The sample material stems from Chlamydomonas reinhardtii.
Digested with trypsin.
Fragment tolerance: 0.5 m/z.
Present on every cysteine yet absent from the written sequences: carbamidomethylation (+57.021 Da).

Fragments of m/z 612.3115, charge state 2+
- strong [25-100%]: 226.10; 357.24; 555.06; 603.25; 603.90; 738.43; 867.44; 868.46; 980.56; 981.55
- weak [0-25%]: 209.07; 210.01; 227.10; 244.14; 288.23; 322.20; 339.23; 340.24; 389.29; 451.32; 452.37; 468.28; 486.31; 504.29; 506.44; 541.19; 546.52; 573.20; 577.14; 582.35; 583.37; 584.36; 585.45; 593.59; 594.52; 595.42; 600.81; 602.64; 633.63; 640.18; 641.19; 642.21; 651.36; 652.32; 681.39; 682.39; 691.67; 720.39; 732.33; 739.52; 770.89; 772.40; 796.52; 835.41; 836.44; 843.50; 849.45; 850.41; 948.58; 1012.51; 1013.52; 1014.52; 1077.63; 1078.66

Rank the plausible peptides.
1. DKIESFDLEK | 99%

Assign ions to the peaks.
980.56 → y8
867.44 → y7
555.06 → y9²⁺
981.55 → y8 iso1
603.25 → p-H2O²⁺
738.43 → y6
868.46 → y7 iso1
357.24 → b3
226.10 → b2-H2O
835.41 → b7
244.14 → b2
389.29 → y3
339.23 → b3-H2O
739.52 → y6 iso1
849.45 → y7-H2O
486.31 → b4
651.36 → y5
1077.63 → b9
836.44 → b7 iso1
468.28 → b4-H2O
1078.66 → b9 iso1
504.29 → y4
652.32 → y5 iso1
948.58 → b8
573.20 → b5